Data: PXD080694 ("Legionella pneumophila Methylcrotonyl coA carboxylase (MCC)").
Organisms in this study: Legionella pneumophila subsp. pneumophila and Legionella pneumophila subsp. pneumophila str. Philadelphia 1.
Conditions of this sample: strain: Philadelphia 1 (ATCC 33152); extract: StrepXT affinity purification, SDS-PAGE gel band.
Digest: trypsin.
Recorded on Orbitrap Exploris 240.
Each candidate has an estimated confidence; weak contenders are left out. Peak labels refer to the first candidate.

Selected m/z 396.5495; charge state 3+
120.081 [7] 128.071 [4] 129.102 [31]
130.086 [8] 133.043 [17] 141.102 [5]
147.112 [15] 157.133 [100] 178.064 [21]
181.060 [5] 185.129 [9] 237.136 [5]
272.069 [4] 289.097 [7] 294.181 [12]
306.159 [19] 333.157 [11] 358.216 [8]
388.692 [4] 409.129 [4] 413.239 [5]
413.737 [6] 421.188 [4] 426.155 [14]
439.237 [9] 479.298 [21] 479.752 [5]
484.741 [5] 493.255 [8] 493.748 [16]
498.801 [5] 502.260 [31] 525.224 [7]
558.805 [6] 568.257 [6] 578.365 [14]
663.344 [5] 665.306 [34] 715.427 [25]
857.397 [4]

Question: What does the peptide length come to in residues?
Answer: Residues: 9.

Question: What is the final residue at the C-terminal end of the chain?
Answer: The residue is lysine (K).

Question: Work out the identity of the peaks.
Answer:
120.081,Imm-F
129.102,y1-H2O+
130.086,y1-NH3+
133.043,Imm-C(cam)
147.112,y1+
157.133,a2+
185.129,b2+
237.136,internal HV
289.097,internal C(+57.02)Q
294.181,y2+
358.216,y5++
413.737,y6-NH3++
426.155,internal C(+57.02)QH
479.298,y3+
493.748,y7-NH3++
502.260,y7++
525.224,internal C(+57.02)QHV
558.805,y8++
578.365,y4+
715.427,y5+

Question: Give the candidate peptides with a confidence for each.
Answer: AIC(+57.02)QHVK(+57.02)FK, fairly high, 90%

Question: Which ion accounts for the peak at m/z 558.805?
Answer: The peak at m/z 558.805 is y8++: the last 8 residues (ICQHVKFK), charge 2+.

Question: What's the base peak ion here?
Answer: m/z 157.133 is a2+: the first 2 residues (AI), charge 1+, minus CO.